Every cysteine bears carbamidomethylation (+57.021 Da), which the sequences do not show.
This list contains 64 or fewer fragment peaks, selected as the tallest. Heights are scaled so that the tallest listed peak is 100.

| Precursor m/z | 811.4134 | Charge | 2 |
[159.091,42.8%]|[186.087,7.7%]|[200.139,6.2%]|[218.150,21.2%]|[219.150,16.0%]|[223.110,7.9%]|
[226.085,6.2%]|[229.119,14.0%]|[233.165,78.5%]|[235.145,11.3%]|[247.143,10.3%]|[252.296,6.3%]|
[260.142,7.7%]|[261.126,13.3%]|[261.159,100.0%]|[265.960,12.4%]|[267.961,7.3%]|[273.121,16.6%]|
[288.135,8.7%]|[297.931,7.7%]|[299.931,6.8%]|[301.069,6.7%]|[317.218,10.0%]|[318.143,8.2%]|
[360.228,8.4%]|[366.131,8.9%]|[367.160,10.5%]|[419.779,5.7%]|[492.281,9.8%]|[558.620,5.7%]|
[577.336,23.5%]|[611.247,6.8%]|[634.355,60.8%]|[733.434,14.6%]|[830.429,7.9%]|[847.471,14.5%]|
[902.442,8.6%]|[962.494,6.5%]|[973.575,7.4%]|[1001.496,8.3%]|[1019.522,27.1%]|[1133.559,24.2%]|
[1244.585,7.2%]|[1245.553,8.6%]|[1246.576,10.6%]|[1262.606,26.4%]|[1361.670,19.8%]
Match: IFVENGDNVGPYVAK (99%)
Mods: none
Calculated monoisotopic mass: 1620.8148 Da
Mass error: -1.6 ppm
Intensity explained: 66%
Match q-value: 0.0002
Order taken from the database: I1-F2, N8-V9, P11-Y12, A14-K15
Peak labels: y2 = 218.150, y3 = 317.218, y5 = 577.336, y6 = 634.355, y8 = 847.471, y9 = 962.494, y10 = 1019.522, y11 = 1133.559, y12 = 1262.606, y13 = 1361.670, b2 = 261.159, b3 = 360.228, y2-H2O = 200.139, y10-H2O = 1001.496, y12-H2O = 1244.585, a2 = 233.165, FV-CO internal = 219.150, VE internal = 229.119, FV internal = 247.143, PY internal = 261.126, GPY internal = 318.143

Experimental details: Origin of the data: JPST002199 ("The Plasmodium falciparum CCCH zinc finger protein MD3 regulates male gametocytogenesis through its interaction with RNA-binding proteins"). The peptides come from proteins digested with trypsin. Dissociation method: HCD.